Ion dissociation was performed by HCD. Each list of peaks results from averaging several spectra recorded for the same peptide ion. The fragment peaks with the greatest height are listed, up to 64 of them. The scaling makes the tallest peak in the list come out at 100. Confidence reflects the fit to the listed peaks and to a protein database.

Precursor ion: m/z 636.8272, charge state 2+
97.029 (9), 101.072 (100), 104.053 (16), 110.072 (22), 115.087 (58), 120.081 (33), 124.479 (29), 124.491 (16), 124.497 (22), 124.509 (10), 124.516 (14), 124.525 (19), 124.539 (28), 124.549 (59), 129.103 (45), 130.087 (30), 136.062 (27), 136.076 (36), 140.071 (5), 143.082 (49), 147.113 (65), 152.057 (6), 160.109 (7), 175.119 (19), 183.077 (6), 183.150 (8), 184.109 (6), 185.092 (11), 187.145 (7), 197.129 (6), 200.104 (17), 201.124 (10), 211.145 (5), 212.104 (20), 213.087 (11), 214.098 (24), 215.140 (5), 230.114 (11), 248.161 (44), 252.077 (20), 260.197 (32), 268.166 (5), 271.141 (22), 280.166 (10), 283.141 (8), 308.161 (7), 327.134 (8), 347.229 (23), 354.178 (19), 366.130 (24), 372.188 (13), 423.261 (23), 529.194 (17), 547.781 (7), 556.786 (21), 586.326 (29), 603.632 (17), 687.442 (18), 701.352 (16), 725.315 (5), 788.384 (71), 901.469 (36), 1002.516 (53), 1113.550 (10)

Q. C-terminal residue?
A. The residue is lysine (K).

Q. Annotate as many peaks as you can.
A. immonium Q (101.072), a2 (115.087), y1-18 (129.103), y1-17 (130.087), immonium Y (136.076), b2 (143.082), y1 (147.113), internal-TL-28 (187.145), internal-TL-18 (197.129), internal-AQ (200.104), internal-LS (201.124), internal-QT-18 (212.104), internal-TL (215.140), internal-QT (230.114), y2 (260.197), b3 (271.141), internal-YY (327.134), b4-18 (354.178), internal-SDY (366.130), b4 (372.188), y3 (423.261), internal-SDYY (529.194), y9-18^2 (556.786), y4 (586.326), y5 (701.352), y6 (788.384), y7 (901.469), y8 (1002.516), y9-17 (1113.550)

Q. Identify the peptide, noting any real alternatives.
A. AAQTLSDYYIK, very strong

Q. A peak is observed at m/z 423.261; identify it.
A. m/z 423.261 is due to y3, that is, the last 3 residues (YIK), charge 1+.

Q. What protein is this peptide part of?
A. Protein TraB (traB, P41067), residues 372 to 382.